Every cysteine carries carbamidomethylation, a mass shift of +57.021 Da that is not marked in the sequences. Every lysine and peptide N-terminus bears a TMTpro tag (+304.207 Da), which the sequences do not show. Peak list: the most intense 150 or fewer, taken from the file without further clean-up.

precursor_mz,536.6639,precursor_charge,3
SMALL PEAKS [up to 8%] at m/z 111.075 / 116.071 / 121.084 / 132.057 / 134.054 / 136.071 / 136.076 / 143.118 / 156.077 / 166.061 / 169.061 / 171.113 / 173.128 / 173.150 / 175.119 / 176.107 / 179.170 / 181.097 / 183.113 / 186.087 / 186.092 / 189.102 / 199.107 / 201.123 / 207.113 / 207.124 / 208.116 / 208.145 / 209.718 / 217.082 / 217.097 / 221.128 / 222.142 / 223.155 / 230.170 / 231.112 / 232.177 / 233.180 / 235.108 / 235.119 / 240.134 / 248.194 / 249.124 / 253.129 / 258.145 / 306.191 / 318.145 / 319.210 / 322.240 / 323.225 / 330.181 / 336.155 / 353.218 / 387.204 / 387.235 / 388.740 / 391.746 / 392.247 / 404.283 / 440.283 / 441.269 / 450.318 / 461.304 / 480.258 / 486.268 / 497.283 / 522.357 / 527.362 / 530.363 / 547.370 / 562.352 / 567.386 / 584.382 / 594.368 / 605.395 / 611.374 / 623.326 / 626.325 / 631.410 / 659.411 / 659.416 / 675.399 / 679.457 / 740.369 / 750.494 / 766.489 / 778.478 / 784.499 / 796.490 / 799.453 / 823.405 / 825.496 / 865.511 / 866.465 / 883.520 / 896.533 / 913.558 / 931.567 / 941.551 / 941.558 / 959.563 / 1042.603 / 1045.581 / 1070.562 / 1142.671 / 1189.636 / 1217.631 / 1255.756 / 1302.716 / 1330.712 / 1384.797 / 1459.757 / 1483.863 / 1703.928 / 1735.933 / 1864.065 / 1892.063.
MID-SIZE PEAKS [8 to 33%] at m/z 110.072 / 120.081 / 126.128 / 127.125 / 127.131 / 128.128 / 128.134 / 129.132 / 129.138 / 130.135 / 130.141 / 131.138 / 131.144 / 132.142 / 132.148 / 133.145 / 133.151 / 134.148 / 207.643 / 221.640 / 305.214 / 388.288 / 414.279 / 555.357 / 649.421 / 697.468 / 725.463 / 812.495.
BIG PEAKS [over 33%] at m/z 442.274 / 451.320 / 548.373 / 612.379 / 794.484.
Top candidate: HIGISFTPK
Confidence in the match: high, 99%
Molecular formula: C63[13C]14H124N14[15N]4O18
Calculated monoisotopic mass: 1606.9692 Da
Intensity explained: 87%
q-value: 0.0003
Protein: Filamin-C (FLNC, A0A9F5IMK9)
Species: Python bivittatus
Observed mass: 1606.970 Da
Stretches of unproven order: none
Identified fragments: {"110.072": "Imm-H", "111.075": "Imm-H M+1", "120.081": "Imm-F", "121.084": "Imm-F M+1", "126.128": "reporter", "127.125": "reporter", "127.131": "reporter", "128.128": "reporter", "128.134": "reporter", "129.132": "reporter", "129.138": "reporter", "130.135": "reporter", "130.141": "reporter", "131.138": "reporter", "131.144": "reporter", "132.142": "reporter", "132.148": "reporter", "133.145": "reporter", "133.151": "reporter", "134.148": "reporter", "143.118": "int(IG-CO)", "171.113": "int(IG)", "173.128": "int(IS-CO)", "181.097": "int(TP-H2O)", "183.113": "int(IS-H2O)", "199.107": "int(TP)", "201.123": "int(IS)", "207.113": "int(SF-CO)", "208.116": "int(SF-CO) M+1", "217.097": "int(SF-H2O)", "221.128": "int(FT-CO)", "221.640": "b1 2+", "222.142": "b1 2+ M+1", "231.112": "int(FT-H2O)", "235.108": "int(SF)", "240.134": "int(GIS-H2O)", "249.124": "int(FT)", "258.145": "int(GIS)", "305.214": "tag ion", "318.145": "int(SFT-H2O)", "336.155": "int(SFT)", "414.279": "a1", "442.274": "b1", "451.320": "y1", "527.362": "a2", "530.363": "y2-H2O", "548.373": "y2", "555.357": "b2", "584.382": "a3", "594.368": "b3-H2O", "612.379": "b3", "631.410": "y3-H2O", "649.421": "y3", "697.468": "a4", "725.463": "b4", "778.478": "y4-H2O", "784.499": "a5", "794.484": "b5-H2O", "796.490": "y4", "812.495": "b5", "865.511": "y5-H2O", "883.520": "y5", "931.567": "a6", "941.558": "b6-H2O", "959.563": "b6", "1042.603": "b7-H2O"}

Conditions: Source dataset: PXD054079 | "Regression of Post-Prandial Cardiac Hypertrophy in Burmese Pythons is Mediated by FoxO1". Organism of origin: Python bivittatus. Experimental condition: material: heart ventricle tissue; mixed: pooled feeding timepoints (TMT multiplex). Protease: trypsin. The spectra were recorded on Q Exactive HF-X. Fragment m/z values are singly charged equivalents where a charge could be assigned, and as recorded otherwise.